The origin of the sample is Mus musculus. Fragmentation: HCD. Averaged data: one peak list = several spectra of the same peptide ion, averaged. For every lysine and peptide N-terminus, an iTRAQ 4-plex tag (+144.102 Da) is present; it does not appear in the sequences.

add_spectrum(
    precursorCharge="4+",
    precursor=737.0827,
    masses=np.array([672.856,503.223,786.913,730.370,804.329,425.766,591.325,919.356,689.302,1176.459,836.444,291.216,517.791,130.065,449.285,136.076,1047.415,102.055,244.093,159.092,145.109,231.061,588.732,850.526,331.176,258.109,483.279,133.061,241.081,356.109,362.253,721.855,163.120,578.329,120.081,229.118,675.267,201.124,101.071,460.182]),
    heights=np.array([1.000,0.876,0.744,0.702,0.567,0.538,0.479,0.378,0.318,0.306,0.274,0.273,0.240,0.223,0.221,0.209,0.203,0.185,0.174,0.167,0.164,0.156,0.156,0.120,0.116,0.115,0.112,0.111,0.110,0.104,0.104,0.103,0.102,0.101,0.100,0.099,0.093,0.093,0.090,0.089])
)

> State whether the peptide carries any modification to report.
Yes. The peptide carries the following: phosphorylation on S15.

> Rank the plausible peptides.
#1 ADGDWDDQEVLDYFS[+79.9663]DKESAK (high)

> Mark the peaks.
immonium Q (101.071), immonium E (102.055), immonium F (120.081), immonium Y (136.076), cleaved tag (145.109), immonium W (159.092), int. EV-CO (201.124), int. EV (229.118), int. DD (231.061), int. DQ (244.093), int. QE (258.109), y1 (291.216), b2 (331.176), y2 (362.253), y5++ (425.766), y3 (449.285), y6++ (483.279), b4 (503.223), y7-H3PO4++ (517.791), y4 (578.329), y8-H3PO4++ (591.325), y9-H3PO4++ (672.856), b5 (689.302), y10-H3PO4++ (730.370), y11-H3PO4++ (786.913), b6 (804.329), y12-H3PO4++ (836.444), y5 (850.526), b7 (919.356), b8 (1047.415), b9 (1176.459)

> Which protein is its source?
Bcl-2-associated transcription factor 1 (Bclaf1, Q8K019), residues 369 to 389.